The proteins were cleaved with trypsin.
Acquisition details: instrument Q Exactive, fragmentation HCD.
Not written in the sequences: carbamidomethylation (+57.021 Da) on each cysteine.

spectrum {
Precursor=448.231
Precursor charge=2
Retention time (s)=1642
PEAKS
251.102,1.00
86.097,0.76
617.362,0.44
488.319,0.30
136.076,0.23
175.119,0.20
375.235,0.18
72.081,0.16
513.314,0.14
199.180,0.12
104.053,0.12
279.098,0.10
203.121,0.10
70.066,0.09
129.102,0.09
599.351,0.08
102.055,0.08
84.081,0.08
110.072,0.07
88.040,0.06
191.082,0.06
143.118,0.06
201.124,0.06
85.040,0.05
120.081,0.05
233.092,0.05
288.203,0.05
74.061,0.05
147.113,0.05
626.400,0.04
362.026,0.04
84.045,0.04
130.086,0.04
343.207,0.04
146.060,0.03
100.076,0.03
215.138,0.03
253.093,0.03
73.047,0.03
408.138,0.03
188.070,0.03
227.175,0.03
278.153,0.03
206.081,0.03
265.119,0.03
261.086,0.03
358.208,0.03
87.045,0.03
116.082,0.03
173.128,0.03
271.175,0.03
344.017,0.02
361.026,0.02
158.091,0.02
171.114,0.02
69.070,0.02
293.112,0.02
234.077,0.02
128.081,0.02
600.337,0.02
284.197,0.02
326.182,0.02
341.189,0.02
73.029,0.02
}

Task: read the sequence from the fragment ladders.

Precursor m/z 448.231, charge 2+, neutral mass 894.447 Da.

The y-ion series, read from the C-terminus, with a start of 19.018 (water plus a proton):
y1 175.119: +156.101 = R
y2 288.203: +113.084 = L/I
y3 375.235: +87.032 = S
y4 488.319: +113.084 = L/I
y5 617.362: +129.043 = E
Last y ion to whole peptide (MH+): 278.09 = tentatively D + Y, or F + M, or M + M(+15.99), order unknown

From a start of one proton (1.007), the b ions read from the N-terminal end:
b2 279.098: +278.091 = tentatively D + Y, or F + M, or M + M(+15.99), order unknown
b3 408.138: +129.040 = E

That gives <278.091>ELSLR; these steps do not settle the rest. L is written for L/I.

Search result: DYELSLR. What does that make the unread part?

278.091 = DY (calculated 278.090)
Total: 894.445 Da calculated, 894.447 Da from the precursor.

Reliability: near certain
Fragment assignments:
175.119: y1 +R
288.203: y2 +L
375.235: y3 +S
488.319: y4 +L
617.362: y5 +E
279.098: b2 +DY
408.138: b3 +E
158.091: y1-NH3
271.175: y2-NH3
358.208: y3-NH3
599.351: y5-H2O
600.337: y5-NH3
261.086: b2-H2O
88.040: a1
251.102: a2
173.128: int LS-CO
201.124: int LS
265.119: int YE-CO
293.112: int YE
84.045: imm. E-H2O
86.097: imm. L/I
102.055: imm. E
136.076: imm. Y